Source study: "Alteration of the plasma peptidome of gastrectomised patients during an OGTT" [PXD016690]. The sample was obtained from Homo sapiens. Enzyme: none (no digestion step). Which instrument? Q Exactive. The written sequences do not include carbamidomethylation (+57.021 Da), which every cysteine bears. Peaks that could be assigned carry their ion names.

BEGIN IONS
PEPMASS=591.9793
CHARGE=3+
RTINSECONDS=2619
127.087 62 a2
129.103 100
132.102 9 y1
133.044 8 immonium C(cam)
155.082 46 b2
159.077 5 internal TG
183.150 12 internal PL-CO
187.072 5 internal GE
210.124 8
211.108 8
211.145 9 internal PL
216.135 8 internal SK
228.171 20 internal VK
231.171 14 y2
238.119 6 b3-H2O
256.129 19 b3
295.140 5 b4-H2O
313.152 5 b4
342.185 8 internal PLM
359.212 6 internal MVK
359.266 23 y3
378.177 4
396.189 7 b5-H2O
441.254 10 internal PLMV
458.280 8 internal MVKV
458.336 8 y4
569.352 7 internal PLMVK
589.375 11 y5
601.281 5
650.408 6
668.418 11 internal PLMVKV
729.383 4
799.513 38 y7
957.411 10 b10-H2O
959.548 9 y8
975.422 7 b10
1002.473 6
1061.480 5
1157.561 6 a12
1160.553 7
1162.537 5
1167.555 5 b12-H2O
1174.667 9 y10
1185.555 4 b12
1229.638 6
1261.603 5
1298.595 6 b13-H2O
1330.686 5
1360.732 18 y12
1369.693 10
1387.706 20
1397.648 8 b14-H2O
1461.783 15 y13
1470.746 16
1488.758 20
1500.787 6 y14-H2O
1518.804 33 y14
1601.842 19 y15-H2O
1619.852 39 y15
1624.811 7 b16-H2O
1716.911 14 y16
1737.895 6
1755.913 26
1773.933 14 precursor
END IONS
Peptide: GPTGTGESKCPLMVKVL
Conf.: confident
Modified residues: only the fixed ones | Elemental formula: C76H132N20O24S2 | Precursor mass error: -0.2 ppm | Matched intensity: 69% | Protein's organism: Homo sapiens | Observed mass: 1772.916 Da